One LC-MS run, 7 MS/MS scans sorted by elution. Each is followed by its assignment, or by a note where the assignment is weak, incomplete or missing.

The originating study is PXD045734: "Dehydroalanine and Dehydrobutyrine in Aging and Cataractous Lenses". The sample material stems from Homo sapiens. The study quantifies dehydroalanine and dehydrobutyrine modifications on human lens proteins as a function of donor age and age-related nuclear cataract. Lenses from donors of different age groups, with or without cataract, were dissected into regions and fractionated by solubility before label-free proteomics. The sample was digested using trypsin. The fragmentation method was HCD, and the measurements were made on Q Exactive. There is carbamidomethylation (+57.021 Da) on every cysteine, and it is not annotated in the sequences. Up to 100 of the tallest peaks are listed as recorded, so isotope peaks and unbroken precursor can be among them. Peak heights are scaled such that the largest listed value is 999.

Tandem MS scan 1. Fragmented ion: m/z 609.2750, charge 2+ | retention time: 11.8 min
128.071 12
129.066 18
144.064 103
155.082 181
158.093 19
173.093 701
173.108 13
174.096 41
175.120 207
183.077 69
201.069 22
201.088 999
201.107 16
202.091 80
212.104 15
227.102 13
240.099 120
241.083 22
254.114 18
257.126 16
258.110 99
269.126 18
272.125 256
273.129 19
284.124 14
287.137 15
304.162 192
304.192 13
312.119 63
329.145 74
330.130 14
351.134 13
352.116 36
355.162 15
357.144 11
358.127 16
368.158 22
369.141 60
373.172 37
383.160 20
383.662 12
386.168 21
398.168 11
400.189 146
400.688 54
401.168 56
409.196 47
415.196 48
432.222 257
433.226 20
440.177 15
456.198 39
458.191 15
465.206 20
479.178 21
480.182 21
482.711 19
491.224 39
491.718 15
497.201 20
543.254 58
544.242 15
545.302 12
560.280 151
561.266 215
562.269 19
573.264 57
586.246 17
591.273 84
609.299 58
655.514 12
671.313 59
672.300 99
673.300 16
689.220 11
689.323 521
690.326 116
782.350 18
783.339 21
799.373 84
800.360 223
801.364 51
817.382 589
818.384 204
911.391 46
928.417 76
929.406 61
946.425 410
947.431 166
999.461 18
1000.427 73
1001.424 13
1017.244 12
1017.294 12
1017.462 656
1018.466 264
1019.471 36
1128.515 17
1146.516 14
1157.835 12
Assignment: AEAEQQQ(deam)QER
Assignment confidence: fair
Lower-ranked matches: AEAEQQ(deam)QQER, speculative
The peaks do not settle the modification site.
Protein: Phakinin (BFSP2, Q13515)
Measured neutral mass: 1216.535 Da
Peak labels, assuming the first: 158.093 (y1-NH3), 173.093 (a2), 174.096 (a2 isotope), 175.120 (y1), 183.077 (b2-H2O), 201.088 (b2), 202.091 (b2 isotope), 240.099 (internal EQ-H2O), 254.114 (b3-H2O), 257.126 (internal QQ), 258.110 (internal EQ), 272.125 (b3), 273.129 (b3 isotope), 287.137 (y2-NH3), 304.162 (y2), 312.119 (internal EAE-H2O), 329.145 (internal AEQ), 330.130 (internal EAE), 368.158 (internal EQQ-H2O), 373.172 (a4), 383.160 (b4-H2O), 386.168 (internal EQQ), 400.189 (y6-H2O^2), 400.688 (y6-H2O^2 isotope), 401.168 (b4), 409.196 (y6^2), 415.196 (y3-NH3), 432.222 (y3), 433.226 (y3 isotope), 458.191 (internal EAEQ), 465.206 (y7-NH3^2), 543.254 (y4-H2O), 544.242 (y4-NH3), 561.266 (y4), 562.269 (y4 isotope), 671.313 (y5-H2O), 672.300 (y5-NH3), 673.300 (y5-NH3 isotope), 689.323 (y5), 690.326 (y5 isotope), 799.373 (y6-H2O), 800.360 (y6-NH3), 801.364 (y6-NH3 isotope), 817.382 (y6), 818.384 (y6 isotope), 928.417 (y7-H2O), 929.406 (y7-NH3), 946.425 (y7), 947.431 (y7 isotope), 999.461 (y8-H2O), 1017.462 (y8), 1018.466 (y8 isotope), 1019.471 (y8 2nd isotope), 1146.516 (y9)

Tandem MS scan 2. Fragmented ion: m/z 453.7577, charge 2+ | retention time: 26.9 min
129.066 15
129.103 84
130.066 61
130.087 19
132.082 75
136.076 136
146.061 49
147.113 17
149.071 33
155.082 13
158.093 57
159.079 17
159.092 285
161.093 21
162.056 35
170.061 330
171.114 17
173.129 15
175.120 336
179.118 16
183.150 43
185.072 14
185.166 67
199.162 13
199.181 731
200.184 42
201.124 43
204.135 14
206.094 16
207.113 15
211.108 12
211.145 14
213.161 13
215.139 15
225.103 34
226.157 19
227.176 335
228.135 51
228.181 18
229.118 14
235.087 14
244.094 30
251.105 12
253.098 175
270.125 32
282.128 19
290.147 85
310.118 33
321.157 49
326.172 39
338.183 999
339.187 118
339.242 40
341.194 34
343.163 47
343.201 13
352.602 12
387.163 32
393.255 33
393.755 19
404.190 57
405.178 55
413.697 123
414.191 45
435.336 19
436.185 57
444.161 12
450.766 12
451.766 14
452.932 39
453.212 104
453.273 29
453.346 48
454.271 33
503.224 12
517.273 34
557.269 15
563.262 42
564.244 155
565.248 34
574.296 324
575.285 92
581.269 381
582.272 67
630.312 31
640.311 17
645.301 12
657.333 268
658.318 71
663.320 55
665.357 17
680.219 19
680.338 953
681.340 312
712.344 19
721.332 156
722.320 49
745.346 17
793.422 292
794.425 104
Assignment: LLVQN(deam)YR
Assignment confidence: firm
Molecular formula: C41H67N11O12
Protein: Carbonic anhydrase 14 (CA14, Q9ULX7)
Measured neutral mass: 905.501 Da
Peak labels: 136.076 (Imm-Y), 158.093 (y1-NH3), 175.120 (y1), 185.166 (internal LV-CO), 199.181 (a2), 200.184 (a2 isotope), 213.161 (internal LV), 227.176 (b2), 228.135 (internal VQ), 228.181 (b2 isotope), 244.094 (internal QN(deam)), 321.157 (y2-NH3), 338.183 (y2), 339.187 (y2 isotope), 343.163 (internal VQN(deam)), 436.185 (y3-NH3), 563.262 (y4-H2O), 564.244 (y4-NH3), 565.248 (y4-NH3 isotope), 581.269 (y4), 582.272 (y4 isotope), 680.338 (y5), 681.340 (y5 isotope), 793.422 (y6), 794.425 (y6 isotope)

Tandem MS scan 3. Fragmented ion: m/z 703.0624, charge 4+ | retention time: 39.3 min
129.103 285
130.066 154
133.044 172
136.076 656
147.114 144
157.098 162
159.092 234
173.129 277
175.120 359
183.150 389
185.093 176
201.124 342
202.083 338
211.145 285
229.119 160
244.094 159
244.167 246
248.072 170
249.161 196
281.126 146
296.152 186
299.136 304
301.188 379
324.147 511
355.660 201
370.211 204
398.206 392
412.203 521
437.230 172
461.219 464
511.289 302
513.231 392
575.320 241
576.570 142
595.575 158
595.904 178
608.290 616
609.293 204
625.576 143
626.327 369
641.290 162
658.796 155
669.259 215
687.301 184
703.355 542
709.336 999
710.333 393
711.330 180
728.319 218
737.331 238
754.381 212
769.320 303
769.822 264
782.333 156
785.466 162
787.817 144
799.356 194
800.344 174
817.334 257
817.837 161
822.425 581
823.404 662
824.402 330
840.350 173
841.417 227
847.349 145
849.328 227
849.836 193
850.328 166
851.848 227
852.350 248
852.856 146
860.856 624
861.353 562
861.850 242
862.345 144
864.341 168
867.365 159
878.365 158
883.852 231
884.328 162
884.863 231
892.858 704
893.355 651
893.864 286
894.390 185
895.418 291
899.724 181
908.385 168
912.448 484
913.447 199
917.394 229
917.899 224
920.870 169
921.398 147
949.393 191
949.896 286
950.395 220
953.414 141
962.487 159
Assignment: LPSNVDQSALSCSLSADGM(ox)LTFCGPK plus a calcium ion in place of two protons (+37.947 Da), site not determined
Assignment confidence: good
Protein: Alpha-crystallin A chain (CRYAA, P02489)
Measured neutral mass: 2808.220 Da
Peak labels: 129.103 (y1-H2O), 133.044 (Imm-C(cam)), 147.114 (y1), 183.150 (a2), 211.145 (b2), 244.167 (y2), 281.126 (internal PSN-H2O), 299.136 (internal PSN), 301.188 (y3), 398.206 (internal PSNV), 461.219 (y4), 511.289 (b5), 513.231 (internal PSNVD), 608.290 (y5), 609.293 (y5 isotope), 626.327 (b6), 641.290 (internal PSNVDQ), 669.259 (y12^2), 709.336 (y6), 754.381 (b7), 769.320 (y14^2), 769.822 (y14^2 isotope), 822.425 (y7), 823.404 (b8-H2O), 824.402 (b8-H2O isotope), 840.350 (y15-H2O^2), 841.417 (b8), 849.328 (y15^2), 849.836 (y15^2 isotope), 860.856 (y16-CH4SO^2), 861.353 (y16-CH4SO^2 isotope), 861.850 (y16-CH4SO^2 2nd isotope), 862.345 (y16-CH4SO^2 3rd isotope), 883.852 (y16-H2O^2), 884.328 (y16-NH3^2), 892.858 (y16^2), 893.355 (y16^2 isotope), 893.864 (y16^2 2nd isotope), 895.418 (b9-NH3), 912.448 (b9), 913.447 (b9 isotope), 917.394 (y17-CH4SO^2), 917.899 (y17-CH4SO^2 isotope), 949.393 (y17^2), 949.896 (y17^2 isotope), 950.395 (y17^2 2nd isotope), 962.487 (y9-CH4SO)

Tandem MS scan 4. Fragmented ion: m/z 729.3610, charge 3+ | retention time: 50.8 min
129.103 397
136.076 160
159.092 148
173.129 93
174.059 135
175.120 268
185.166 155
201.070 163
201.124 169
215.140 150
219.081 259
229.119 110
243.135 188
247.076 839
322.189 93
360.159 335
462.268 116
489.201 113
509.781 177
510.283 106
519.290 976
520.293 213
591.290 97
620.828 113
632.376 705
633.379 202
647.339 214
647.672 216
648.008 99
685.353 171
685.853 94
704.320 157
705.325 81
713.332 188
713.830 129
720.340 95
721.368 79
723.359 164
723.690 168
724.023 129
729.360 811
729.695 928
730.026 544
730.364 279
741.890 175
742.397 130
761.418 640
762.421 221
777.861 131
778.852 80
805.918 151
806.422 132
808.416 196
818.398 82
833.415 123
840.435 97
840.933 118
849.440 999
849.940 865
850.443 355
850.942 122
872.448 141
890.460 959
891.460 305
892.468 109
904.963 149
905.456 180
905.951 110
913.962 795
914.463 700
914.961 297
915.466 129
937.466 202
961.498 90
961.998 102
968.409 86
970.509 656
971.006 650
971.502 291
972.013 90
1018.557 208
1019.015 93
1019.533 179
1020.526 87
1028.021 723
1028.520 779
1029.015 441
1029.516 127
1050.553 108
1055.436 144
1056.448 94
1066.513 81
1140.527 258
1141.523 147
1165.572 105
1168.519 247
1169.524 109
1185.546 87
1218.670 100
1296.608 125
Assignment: MDLESQIESLKEELGSLSR plus a sodium ion in place of a proton (+21.982 Da), site not determined
Assignment confidence: good
Protein: Phakinin (BFSP2, Q13515)
Measured neutral mass: 2185.061 Da
Peak labels: 173.129 (internal SL-CO), 175.120 (y1), 201.124 (internal SL), 215.140 (internal LE-CO), 219.081 (a2), 229.119 (internal DL), 243.135 (internal LE), 247.076 (b2), 360.159 (b3), 462.268 (y4), 489.201 (b4), 509.781 (y9^2), 510.283 (y9^2 isotope), 519.290 (y5), 520.293 (y5 isotope), 632.376 (y6), 633.379 (y6 isotope), 647.339 (y17^3), 647.672 (y17^3 isotope), 648.008 (y17^3 2nd isotope), 685.353 (y12^2), 685.853 (y12^2 isotope), 713.332 (b12^2), 713.830 (b12^2 isotope), 723.359 (precursor-H2O^3), 723.690 (precursor-H2O^3 isotope), 724.023 (precursor-H2O^3 2nd isotope), 729.360 (precursor^3), 729.695 (precursor^3 isotope), 730.026 (precursor^3 2nd isotope), 730.364 (precursor^3 3rd isotope), 741.890 (y13^2), 742.397 (y13^2 isotope), 761.418 (y7), 762.421 (y7 isotope), 777.861 (b13^2), 805.918 (y14^2), 806.422 (y14^2 isotope), 840.435 (y15-H2O^2), 840.933 (y15-NH3^2), 849.440 (y15^2), 849.940 (y15^2 isotope), 850.443 (y15^2 2nd isotope), 850.942 (y15^2 3rd isotope), 872.448 (y8-H2O), 890.460 (y8), 891.460 (y8 isotope), 892.468 (y8 2nd isotope), 904.963 (y16-H2O^2), 913.962 (y16^2), 914.463 (y16^2 isotope), 914.961 (y16^2 2nd isotope), 915.466 (y16^2 3rd isotope), 961.498 (y17-H2O^2), 961.998 (y17-H2O^2 isotope), 968.409 (b8), 970.509 (y17^2), 971.006 (y17^2 isotope), 971.502 (y17^2 2nd isotope), 1018.557 (y9), 1019.015 (y18-H2O^2), 1028.021 (y18^2), 1028.520 (y18^2 isotope), 1029.015 (y18^2 2nd isotope), 1029.516 (y18^2 3rd isotope), 1055.436 (b9), 1140.527 (a10), 1141.523 (a10 isotope), 1168.519 (b10), 1169.524 (b10 isotope), 1218.670 (y11), 1296.608 (b11)

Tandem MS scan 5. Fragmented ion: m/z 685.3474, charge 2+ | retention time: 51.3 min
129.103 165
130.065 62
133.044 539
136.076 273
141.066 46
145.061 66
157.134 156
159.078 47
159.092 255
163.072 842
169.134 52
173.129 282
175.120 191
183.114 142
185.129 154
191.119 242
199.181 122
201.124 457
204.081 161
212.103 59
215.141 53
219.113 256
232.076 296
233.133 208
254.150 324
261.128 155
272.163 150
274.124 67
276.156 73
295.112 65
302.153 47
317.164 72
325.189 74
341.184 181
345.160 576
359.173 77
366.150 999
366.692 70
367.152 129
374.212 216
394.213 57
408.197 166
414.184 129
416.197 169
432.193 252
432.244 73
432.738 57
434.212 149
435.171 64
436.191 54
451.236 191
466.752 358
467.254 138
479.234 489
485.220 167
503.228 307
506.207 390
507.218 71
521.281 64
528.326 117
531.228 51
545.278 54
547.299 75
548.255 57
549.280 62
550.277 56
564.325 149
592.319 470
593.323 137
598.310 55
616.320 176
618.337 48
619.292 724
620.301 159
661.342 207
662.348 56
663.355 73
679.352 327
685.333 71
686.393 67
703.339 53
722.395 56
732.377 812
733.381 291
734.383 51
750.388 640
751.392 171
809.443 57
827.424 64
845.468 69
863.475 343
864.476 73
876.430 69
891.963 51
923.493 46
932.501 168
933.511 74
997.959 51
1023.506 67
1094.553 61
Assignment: AFM(ox)ILSALCAISG
Assignment confidence: firm
Molecular formula: C60H100N14O18S2
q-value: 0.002
Protein: Lens fiber membrane intrinsic protein (LIM2, P55344)
Measured neutral mass: 1368.680 Da
Cleavage: one end was not made by the enzyme
Peak labels: 133.044 (Imm-C(cam)), 145.061 (y2-H2O), 163.072 (y2), 191.119 (a2), 219.113 (b2), 254.150 (internal LSA-H2O), 272.163 (internal LSA), 276.156 (y3), 302.153 (b3-CH4SO), 345.160 (internal ALC), 366.150 (b3), 367.152 (b3 isotope), 374.212 (internal M(ox)IL), 408.197 (internal FM(ox)I), 416.197 (internal ALCA), 432.193 (internal SALC), 451.236 (a4), 479.234 (b4), 521.281 (internal FM(ox)IL), 564.325 (a5), 592.319 (b5), 593.323 (b5 isotope), 661.342 (b6-H2O), 662.348 (b6-H2O isotope), 679.352 (b6), 686.393 (b7-CH4SO), 722.395 (a7), 732.377 (b7-H2O), 733.381 (b7-H2O isotope), 734.383 (b7-H2O 2nd isotope), 750.388 (b7), 751.392 (b7 isotope), 845.468 (b8-H2O), 863.475 (b8), 864.476 (b8 isotope), 1023.506 (b9)

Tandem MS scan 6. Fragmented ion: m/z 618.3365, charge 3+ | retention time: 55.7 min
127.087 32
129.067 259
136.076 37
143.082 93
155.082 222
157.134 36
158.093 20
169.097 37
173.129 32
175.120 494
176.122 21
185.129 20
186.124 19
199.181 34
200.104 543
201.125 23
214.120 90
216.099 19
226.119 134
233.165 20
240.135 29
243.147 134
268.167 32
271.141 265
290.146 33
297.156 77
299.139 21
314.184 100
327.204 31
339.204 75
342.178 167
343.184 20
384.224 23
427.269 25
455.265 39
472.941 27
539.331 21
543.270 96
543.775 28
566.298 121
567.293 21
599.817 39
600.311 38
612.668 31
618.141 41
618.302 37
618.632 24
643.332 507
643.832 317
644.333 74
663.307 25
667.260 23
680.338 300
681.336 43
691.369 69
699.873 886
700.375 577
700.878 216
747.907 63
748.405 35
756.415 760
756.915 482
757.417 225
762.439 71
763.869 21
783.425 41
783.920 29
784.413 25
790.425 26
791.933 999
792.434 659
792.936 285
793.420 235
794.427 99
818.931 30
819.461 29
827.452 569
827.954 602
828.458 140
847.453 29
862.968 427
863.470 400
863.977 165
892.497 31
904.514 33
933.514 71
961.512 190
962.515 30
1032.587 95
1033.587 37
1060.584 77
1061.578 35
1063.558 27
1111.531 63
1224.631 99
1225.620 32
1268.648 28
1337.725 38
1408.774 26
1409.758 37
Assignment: not identified
Measured neutral mass: 1851.988 Da

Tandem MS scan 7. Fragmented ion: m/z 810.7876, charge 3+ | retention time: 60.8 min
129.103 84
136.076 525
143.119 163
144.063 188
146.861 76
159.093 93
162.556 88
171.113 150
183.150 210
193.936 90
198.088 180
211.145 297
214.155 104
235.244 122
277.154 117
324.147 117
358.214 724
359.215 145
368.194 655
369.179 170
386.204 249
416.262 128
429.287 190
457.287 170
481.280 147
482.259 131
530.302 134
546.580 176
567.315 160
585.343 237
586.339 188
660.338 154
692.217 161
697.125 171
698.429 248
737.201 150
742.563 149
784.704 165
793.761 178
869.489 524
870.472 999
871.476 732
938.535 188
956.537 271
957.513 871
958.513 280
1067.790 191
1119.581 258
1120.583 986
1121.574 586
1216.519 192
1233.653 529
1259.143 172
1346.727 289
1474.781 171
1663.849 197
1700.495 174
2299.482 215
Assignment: GLNTIPLFVQLLYSPIEN(deam)IQR isolated at M+1
Assignment confidence: fair
Measured neutral mass: 2429.341 Da (M+1 peak)
Peak labels: 136.076 (Imm-Y), 143.119 (a2), 171.113 (b2), 183.150 (internal IP-CO), 211.145 (internal IP), 277.154 (internal LY), 358.214 (internal PLF), 359.215 (internal PLF isotope), 368.194 (b4-H2O), 369.179 (b4-NH3), 386.204 (b4), 416.262 (y3), 481.280 (b5-H2O), 482.259 (b5-NH3), 585.343 (internal PLFVQ), 660.338 (y5), 698.429 (internal PLFVQL), 870.472 (y7), 871.476 (y7 isotope), 938.535 (b9-NH3), 957.513 (y8), 958.513 (y8 isotope), 1120.583 (y9), 1233.653 (y10), 1346.727 (y11), 1474.781 (y12)